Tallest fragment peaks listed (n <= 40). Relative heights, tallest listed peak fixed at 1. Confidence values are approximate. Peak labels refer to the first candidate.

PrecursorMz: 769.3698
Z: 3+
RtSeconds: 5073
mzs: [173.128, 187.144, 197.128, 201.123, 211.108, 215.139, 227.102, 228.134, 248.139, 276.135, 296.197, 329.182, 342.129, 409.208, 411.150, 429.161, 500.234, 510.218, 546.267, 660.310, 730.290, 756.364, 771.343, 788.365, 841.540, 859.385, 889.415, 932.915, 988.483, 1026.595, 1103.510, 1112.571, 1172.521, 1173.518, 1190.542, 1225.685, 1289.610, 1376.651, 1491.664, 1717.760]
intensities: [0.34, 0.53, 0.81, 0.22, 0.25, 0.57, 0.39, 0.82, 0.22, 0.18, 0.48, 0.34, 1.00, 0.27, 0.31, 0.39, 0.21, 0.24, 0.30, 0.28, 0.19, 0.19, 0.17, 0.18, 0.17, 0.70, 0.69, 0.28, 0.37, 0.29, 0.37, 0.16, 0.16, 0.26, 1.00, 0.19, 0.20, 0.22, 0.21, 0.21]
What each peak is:
mz,ion
409.208,y3 +FDK
546.267,y4 +H
660.310,y5 +N
788.365,y6 +Q
889.415,y7 +T
988.483,y8 +V
1103.510,y9 +D
1190.542,y10 +S
1289.610,y11 +V
1376.651,y12 +S
1491.664,y13 +D
1717.760,y15 +PE
859.385,y15 2+
932.915,y16 2+ +F
215.139,b2 +IT
771.343,y6-NH3
1172.521,y10-H2O
1173.518,y10-NH3
197.128,b2-H2O
296.197,b3-H2O
187.144,a2
173.128,int. TV-CO
201.123,int. TV
227.102,int. PE
228.134,int. VQ
248.139,int. QF-CO
276.135,int. QF
329.182,int. TVQ
342.129,int. PED
429.161,int. PEDS
Best hit: ITVQFPEDSVSDVTQNHFDK
Est. probability: 99%
Also possible: nothing close
PTMs: none | Elemental formula: C101H152N26O36 | Monoisotopic mass: 2305.0863 Da | Precursor error: +0.6 ppm | Intensity explained: 85% | Backbone bonds with an ion: 14 of 19 | Measured neutral mass: 2305.088 Da

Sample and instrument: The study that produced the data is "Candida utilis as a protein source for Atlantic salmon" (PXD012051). The sample was sourced from Salmo salar. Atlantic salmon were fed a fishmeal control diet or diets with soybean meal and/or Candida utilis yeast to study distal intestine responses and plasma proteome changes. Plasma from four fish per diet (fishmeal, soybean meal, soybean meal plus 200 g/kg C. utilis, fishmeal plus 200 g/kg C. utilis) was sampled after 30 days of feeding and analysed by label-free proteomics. Sample details: material: blood plasma. Digestion protease: trypsin. Instrument: Q Exactive.